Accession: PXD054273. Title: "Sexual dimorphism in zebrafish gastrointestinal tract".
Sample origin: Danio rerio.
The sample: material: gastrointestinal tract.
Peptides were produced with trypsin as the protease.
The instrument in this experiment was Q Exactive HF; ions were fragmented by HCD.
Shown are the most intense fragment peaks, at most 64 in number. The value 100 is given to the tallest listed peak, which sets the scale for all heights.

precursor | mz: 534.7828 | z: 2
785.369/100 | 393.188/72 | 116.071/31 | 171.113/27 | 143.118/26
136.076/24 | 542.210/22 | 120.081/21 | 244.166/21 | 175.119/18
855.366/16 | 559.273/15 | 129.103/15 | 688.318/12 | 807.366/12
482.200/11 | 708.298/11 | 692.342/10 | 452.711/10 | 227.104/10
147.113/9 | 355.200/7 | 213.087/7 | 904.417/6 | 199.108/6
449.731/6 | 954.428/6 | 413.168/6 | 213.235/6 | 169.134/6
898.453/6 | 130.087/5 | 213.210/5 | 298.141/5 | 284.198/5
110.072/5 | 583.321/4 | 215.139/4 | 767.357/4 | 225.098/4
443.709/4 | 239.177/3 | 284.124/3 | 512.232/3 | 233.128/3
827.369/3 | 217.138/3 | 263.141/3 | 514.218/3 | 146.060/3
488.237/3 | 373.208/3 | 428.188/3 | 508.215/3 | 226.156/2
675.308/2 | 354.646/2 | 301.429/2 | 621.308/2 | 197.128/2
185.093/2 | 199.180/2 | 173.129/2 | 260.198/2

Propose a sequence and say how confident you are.
GIIPEADEPK (near certain)

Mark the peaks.
y7 at 785.37, y7++ at 393.19, b2 at 171.11, a2 at 143.12, int PEADE at 542.21, y2 at 244.17, y5 at 559.27, y1-H2O at 129.10, y6 at 688.32, int PE at 227.10, y1 at 147.11, y3-H2O at 355.20, int PE-CO at 199.11, y8++ at 449.73, int PEAD at 413.17, y8 at 898.45, y1-NH3 at 130.09, int PEA at 298.14, b3 at 284.20, y7-H2O at 767.36, y4 at 488.24, y3 at 373.21, y2-H2O at 226.16

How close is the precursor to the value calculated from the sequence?
The calculated m/z comes out at 534.7822, for an error of +1.1 ppm.

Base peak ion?
Assignment for m/z 785.369: y7, i.e. the last 7 residues (PEADEPK), charge 1+.

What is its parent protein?
Metalloendopeptidase (c6ast4, Q4QRC8), residues 48 to 57 (not unique: other genes encoding it, 1).

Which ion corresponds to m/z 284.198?
The signal at m/z 284.198 is annotated b3: the first 3 residues (GII), charge 1+.